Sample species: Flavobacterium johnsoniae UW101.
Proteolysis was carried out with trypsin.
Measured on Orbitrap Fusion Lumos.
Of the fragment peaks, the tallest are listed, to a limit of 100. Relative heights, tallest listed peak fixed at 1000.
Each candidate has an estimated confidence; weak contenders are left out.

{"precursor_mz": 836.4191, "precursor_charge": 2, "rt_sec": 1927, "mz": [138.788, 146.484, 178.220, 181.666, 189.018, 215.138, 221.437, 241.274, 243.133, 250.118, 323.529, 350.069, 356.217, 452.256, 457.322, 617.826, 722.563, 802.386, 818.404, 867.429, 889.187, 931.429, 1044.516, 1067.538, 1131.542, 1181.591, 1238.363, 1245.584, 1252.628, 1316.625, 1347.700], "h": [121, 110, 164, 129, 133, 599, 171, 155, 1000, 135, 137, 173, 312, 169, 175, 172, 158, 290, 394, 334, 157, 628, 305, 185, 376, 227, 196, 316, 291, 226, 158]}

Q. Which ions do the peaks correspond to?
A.
mz,ion
802.39,y7
931.43,y8
1044.52,y9
1131.54,y10
1245.58,y11
1316.63,y12
243.13,b2
356.22,b3
867.43,y8-CH4SO
1067.54,y10-CH4SO
1181.59,y11-CH4SO
1252.63,y12-CH4SO
215.14,a2

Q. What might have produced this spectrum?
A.
1) EIIANSIESVM(+15.99)NAHK (confidence 0.99)